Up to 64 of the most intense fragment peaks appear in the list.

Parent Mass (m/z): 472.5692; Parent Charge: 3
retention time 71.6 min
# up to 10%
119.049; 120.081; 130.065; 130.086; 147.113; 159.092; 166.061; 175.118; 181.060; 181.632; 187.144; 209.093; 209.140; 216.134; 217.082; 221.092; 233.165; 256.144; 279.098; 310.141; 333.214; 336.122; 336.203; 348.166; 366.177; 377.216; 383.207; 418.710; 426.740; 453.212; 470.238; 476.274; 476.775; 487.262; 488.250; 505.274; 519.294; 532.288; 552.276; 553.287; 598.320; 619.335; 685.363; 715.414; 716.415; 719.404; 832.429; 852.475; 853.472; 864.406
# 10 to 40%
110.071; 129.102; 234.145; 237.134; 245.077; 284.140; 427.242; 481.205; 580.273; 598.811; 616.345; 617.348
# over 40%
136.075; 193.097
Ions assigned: a2 (193.097), imm(Y) (136.075), y5 (616.345), internal DEVH (481.205), y2 (234.145), imm(H) (110.071), internal DE (245.077), internal VH (237.134), internal PW (284.140), y1-H2O (129.102), y1 (147.113), internal VPW (383.207), internal VH-CO (209.140), y3 (333.214), internal DE-CO (217.082), y2-H2O (216.134), b2 (221.092), y1-NH3 (130.086), y7²⁺ (426.740), y6 (715.414), internal PW-CO (256.144), imm(W) (159.092), y4 (519.294), internal EVH (366.177), internal VHV (336.203), y7 (852.475), y8²⁺ (476.274), y9-NH3²⁺ (532.288), internal PWVS (470.238), b3 (336.122), internal YD (279.098), internal EVH-H2O (348.166)
Sequence: GYDEVHVPWVSK [0.99]
Mods: none
Calculated monoisotopic mass: 1414.6881 Da
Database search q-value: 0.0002
Neutral mass: 1414.686 Da
Order not fixed by the main ion series: G1-Y2

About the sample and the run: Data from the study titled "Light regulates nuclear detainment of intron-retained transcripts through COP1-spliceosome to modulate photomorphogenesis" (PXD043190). The sample material stems from Arabidopsis thaliana. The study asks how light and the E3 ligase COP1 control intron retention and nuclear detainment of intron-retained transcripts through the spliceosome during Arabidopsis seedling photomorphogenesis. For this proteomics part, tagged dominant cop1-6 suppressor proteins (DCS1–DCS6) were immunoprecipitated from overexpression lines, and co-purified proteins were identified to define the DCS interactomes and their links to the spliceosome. Experimental condition: genotype: DCS3 overexpression (HA tag); treatment: immunoprecipitation bait DCS3 (HA tag). Digestion was done with trypsin. Spectra from Orbitrap Fusion, fragmentation method HCD.